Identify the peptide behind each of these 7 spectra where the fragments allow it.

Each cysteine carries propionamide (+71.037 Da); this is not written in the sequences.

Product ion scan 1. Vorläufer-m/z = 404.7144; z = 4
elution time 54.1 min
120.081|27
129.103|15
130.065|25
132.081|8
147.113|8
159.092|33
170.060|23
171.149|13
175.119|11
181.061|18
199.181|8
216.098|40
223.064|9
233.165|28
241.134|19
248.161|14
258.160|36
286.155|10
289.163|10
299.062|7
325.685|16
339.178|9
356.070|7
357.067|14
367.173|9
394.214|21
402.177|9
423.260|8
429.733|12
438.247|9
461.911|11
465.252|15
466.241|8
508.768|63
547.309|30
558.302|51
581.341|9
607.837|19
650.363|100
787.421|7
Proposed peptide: unidentified
Neutral mass: 1614.828 Da

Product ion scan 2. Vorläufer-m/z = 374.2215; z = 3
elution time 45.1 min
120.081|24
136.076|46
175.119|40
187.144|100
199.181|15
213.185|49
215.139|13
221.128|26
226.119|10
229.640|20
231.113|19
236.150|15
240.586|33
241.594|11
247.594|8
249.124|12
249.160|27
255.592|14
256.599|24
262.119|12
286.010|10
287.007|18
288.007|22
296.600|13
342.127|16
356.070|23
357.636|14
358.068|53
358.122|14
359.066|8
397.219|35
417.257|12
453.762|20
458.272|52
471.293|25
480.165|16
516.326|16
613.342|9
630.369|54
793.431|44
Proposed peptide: TLIRIM(diox)VSR (25%)
Neutral mass: 1119.643 Da
Assigned peaks: 187.144 a2; 793.431 y6; 175.119 y1; 397.219 y6^2; 453.762 y7^2; 215.139 b2

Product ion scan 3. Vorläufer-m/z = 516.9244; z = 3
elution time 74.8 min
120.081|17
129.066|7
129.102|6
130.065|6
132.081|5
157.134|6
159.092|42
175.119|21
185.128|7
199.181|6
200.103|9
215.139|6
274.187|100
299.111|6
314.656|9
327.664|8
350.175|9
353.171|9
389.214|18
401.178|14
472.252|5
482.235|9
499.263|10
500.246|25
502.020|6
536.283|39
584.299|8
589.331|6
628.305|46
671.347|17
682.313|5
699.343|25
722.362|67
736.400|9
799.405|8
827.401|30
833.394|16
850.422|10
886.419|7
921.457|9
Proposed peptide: ERVNEAREELM(ox)R isolated at M+1 (30%)
Neutral mass: 1547.751 Da (M+1 peak)
Assigned peaks: 628.305 b5; 699.343 b6; 175.119 y1; 671.347 a6; 499.263 b4; 314.656 b5^2; 482.235 b4-17; 350.175 b6^2; 682.313 b6-17

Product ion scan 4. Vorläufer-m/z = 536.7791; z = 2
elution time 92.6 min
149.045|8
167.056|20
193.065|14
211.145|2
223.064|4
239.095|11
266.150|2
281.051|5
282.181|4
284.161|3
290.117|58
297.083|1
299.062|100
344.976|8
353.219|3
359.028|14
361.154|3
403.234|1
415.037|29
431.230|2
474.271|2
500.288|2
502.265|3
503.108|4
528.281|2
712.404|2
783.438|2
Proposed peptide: APSVFPLAPC (80%)
Neutral mass: 1071.544 Da
Assigned peaks: 290.117 y2; 193.065 y1; 282.181 PLA internal; 284.161 PSV internal; 502.265 b5; 361.154 y3; 266.150 PSV-18 internal; 528.281 PSVFP internal; 712.404 b7; 474.271 a5; 431.230 PSVF internal; 783.438 b8

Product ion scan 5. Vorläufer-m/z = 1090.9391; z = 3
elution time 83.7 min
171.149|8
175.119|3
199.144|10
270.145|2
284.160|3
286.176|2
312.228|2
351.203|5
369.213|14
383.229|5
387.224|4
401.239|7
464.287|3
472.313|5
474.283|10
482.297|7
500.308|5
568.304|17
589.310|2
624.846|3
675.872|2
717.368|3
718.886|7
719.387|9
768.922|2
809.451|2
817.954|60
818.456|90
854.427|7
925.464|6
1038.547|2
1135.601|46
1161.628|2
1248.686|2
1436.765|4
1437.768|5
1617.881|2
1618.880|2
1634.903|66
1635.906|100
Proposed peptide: none found
Neutral mass: 3269.795 Da

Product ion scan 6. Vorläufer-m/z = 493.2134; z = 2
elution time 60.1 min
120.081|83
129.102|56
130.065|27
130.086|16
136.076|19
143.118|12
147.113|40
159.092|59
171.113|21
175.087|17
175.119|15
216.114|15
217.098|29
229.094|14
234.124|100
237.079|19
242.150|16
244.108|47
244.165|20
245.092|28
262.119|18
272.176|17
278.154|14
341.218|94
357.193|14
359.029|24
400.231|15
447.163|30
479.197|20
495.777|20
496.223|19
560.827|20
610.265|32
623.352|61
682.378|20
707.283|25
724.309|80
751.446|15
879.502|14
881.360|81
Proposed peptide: NFNNW(diox)MK (90%)
Bonds covered: 5 of 6
Protein match: mRNA cap guanine-N(7) methyltransferase (RNMT, O43148)
Location: 174-180
Neutral mass: 984.412 Da
Order not fixed by the main ion series: N1-F2
Assigned peaks: 234.124 a2; 120.081 immonium F; 724.309 y5; 159.092 immonium W; 129.102 y1-18; 244.108 b2-18; 147.113 y1; 610.265 y4; 447.163 NNW(diox) internal; 245.092 b2-17; 707.283 y5-17; 479.197 y3-17; 496.223 y3; 262.119 b2; 130.086 y1-17; 229.094 NN internal; 278.154 y2

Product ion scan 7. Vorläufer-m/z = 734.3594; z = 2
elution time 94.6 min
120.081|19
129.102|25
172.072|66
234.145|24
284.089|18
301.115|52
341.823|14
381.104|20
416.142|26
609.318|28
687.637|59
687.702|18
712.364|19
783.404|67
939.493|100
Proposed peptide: NGEDLGVAFW(diox)ISK (85%)
Bonds covered: 7 of 12
Protein match: Heterogeneous nuclear ribonucleoprotein U-like protein 2 (HNRNPUL2, Q1KMD3)
Location: 379-391
Neutral mass: 1466.704 Da
Order not fixed by the main ion series: N1-G2, G6-V7, F9-I11, S12-K13
Assigned peaks: 939.493 y8; 783.404 y6; 172.072 b2; 301.115 b3; 416.142 b4; 129.102 y1-18; 234.145 y2; 712.364 y5; 120.081 immonium F; 284.089 b3-17

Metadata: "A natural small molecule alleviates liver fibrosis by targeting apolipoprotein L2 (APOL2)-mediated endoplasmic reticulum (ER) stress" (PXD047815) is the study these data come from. The sample analysed here came from Homo sapiens. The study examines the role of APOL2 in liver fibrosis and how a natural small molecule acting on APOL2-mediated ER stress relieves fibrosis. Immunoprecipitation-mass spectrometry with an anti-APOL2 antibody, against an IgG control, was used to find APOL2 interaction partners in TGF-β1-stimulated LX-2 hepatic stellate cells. Recorded for this sample: strain: LX-2; material: cell lysate; treatment: TGF-β1. Digested with trypsin. Instrument and fragmentation method: Q Exactive, HCD.